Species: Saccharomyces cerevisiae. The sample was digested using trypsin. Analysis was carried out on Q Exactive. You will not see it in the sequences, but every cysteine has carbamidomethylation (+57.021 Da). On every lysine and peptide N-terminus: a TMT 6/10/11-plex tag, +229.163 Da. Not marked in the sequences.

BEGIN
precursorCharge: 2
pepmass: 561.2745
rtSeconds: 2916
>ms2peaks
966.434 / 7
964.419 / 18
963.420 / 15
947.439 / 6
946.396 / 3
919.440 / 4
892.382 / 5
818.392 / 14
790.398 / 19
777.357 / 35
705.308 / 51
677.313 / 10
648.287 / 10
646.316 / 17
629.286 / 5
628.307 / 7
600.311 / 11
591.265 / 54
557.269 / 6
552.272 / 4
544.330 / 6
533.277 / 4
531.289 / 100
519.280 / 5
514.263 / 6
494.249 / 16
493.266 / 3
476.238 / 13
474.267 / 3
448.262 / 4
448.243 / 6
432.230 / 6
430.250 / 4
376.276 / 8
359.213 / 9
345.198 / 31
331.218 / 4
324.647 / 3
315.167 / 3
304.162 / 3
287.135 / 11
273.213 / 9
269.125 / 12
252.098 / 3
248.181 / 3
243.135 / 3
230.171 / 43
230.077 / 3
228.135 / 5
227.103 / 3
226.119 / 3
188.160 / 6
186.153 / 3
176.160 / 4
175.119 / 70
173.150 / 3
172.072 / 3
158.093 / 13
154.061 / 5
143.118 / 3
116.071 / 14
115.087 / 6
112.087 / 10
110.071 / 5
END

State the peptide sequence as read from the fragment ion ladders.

Taking the precursor at m/z 561.2745 with its charge of 2+, we get a neutral mass of 1120.534 Da.

y ladder, starting at 19.018 for water plus a proton, read from the C-terminus:
y1 175.119: +156.101 = R
y2 304.162: +129.043 = E
y4 474.267: +170.105 = a gap that could be A + V, or G + L/I
y5 531.289: +57.022 = G
y6 646.316: +115.027 = a mass that would fit D
y7 777.357: +131.041 = M
How far from the last y ion to MH+? 344.18 = D with the terminal +229.16

b series, N-terminal end first, starting from the mass of a proton (1.007):
b1 345.198: +344.191 = D with the terminal +229.16
b2 476.238: +131.040 = M
b3 591.265: +115.027 = a mass that would fit D
b4 648.287: +57.022 = G
b5 705.308: +57.021 = G
b6 818.392: +113.084 = L/I
b7 947.439: +129.047 = E
Whole peptide (MH+, less water) minus the last b ion: 156.09 = R

These steps get as far as DM[gap 115.027]GGLER, leaving the gaps open. L is written for L/I.

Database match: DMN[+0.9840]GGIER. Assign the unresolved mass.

115.027: N[+0.9840], 115.027 by calculation
Whole peptide: calculated 1120.539 Da, measured 1120.534.

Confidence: secure
Explained peaks:
175.119: y1+
304.162: y2+
474.267: y4+
531.289: y5+
646.316: y6+
777.357: y7+
345.198: b1+
476.238: b2+
591.265: b3+
648.287: b4+
705.308: b5+
818.392: b6+
947.439: b7+
158.093: y1-NH3+
287.135: y2-NH3+
514.263: y5-NH3+
628.307: y6-H2O+
629.286: y6-NH3+
448.243: a2+
677.313: a5+
790.398: a6+
919.440: a7+
552.272: precursor-H2O++
228.135: int GGI
230.077: int N[+0.9840]GG
243.135: int IE
112.087: imm. R-NH3
230.171: intact tag